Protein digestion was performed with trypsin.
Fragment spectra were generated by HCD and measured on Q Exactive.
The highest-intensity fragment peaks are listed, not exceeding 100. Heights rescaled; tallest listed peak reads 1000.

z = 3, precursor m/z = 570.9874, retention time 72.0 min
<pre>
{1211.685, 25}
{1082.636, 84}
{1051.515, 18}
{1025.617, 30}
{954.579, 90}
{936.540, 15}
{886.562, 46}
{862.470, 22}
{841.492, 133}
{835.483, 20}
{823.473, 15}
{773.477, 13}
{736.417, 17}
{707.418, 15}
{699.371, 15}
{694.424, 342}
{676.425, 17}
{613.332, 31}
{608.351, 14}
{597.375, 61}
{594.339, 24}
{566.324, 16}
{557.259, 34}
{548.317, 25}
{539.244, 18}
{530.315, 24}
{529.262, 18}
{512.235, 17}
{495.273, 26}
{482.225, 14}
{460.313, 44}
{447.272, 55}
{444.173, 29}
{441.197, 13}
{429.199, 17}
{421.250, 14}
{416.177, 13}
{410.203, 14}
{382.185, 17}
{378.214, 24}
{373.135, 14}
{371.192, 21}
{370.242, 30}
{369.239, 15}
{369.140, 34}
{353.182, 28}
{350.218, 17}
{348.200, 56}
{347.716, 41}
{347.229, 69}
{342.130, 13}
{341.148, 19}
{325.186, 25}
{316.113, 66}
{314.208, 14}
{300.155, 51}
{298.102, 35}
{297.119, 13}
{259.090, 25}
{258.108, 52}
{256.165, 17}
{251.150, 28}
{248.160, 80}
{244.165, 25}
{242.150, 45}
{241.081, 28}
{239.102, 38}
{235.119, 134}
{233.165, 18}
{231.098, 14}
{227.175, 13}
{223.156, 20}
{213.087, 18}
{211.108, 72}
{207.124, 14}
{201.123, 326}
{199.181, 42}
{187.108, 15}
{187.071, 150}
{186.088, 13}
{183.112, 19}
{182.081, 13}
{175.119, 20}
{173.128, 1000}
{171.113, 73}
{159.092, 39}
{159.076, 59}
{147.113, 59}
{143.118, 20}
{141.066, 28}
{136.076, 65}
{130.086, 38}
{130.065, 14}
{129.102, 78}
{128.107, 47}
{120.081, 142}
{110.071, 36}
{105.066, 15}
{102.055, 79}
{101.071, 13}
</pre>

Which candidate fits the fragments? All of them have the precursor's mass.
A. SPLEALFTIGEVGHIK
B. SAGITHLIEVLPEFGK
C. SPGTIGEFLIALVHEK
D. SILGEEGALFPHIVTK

The peptide is SILGEEGALFPHIVTK (D).

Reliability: very strong
Ion assignments:
a_2: 173.128
y_6: 694.424
b_2: 201.123
internal GE: 187.071
immonium F: 120.081
internal PH: 235.119
y_7: 841.492
y_8: 954.579
y_10: 1082.636
y_2: 248.160
immonium E: 102.055
y_1-H2O: 129.102
internal LG: 171.113
y_3: 347.229
internal GEE: 316.113
y_5: 597.375
internal GE-CO: 159.076
y_1: 147.113
internal PHI: 348.200
internal PHIV: 447.272
internal EGA: 258.108
internal LGE: 300.155
internal GAL: 242.150
y_4: 460.313
internal IL-CO: 199.181
y_6^2+: 347.716
y_1-NH3: 130.086
immonium H: 110.071
internal GEE-H2O: 298.102
y_9: 1025.617
internal EE-H2O: 241.081
internal HI: 251.150
internal LFPH: 495.273
internal EE: 259.090
internal PHIVT: 548.317
y_11: 1211.685
internal EGAL: 371.192
internal HI-CO: 223.156
internal LG-CO: 143.118
b_2-H2O: 183.112
internal LGEE: 429.199
internal FPH: 382.185
internal HIV: 350.218
y_13^2+: 699.371
y_7^2+: 421.250
internal EE-CO: 231.098
internal GEEG: 373.135
b_3: 314.208
internal PH-CO: 207.124
internal IL: 227.175